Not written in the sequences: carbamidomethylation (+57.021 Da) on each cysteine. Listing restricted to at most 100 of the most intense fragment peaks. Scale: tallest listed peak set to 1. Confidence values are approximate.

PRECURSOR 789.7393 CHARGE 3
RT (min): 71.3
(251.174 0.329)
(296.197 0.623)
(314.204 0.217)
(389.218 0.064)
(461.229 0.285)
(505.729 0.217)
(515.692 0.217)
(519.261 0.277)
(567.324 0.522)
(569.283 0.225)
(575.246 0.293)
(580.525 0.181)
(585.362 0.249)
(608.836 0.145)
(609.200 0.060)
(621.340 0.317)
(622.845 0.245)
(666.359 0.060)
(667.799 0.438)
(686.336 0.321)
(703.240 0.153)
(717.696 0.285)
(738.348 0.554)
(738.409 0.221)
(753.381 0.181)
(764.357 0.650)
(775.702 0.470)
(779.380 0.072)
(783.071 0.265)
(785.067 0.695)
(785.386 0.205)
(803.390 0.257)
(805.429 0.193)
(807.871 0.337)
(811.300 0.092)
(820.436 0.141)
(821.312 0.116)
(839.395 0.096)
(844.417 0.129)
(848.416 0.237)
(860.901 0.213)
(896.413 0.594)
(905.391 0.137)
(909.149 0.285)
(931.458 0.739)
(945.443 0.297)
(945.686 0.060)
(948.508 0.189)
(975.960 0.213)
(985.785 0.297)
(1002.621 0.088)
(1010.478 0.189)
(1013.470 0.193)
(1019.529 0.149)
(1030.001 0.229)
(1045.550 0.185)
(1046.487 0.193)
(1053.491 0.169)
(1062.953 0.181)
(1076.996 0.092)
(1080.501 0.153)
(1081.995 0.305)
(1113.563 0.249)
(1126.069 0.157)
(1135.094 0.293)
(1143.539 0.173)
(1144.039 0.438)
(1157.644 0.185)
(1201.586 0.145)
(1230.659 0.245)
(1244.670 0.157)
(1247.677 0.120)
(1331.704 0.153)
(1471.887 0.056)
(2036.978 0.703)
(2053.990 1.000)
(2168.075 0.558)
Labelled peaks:
- 461.229: y4
- 738.348: y6 +YN
- 839.395: y7 +T
- 896.413: y8 +G
- 505.729: y9²⁺ +N
- 2053.990: y17
- 314.204: b3 +VTL
- 1244.670: b10
- 622.845: b10²⁺
- 2036.978: y17-NH3
- 1126.069: y19-NH3²⁺
- 296.197: b3-H2O
- 389.218: PYK internal
What it could be: {"VTLPYKIDWQLNGTYNGEQK": "90%"}
Modifications: none | Matched intensity: 24% | Bond coverage: 7 of 19 | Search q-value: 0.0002 | Observed mass: 2366.196 Da

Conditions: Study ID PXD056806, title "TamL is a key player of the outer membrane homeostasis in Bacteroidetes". The analysed material came from Flavobacterium johnsoniae. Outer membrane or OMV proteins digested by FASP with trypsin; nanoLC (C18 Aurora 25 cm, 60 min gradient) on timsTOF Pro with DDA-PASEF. Experimental condition: medium: CYE medium. The protein sample was treated with trypsin for digestion. Tandem mass spectra were obtained on timsTOF Pro.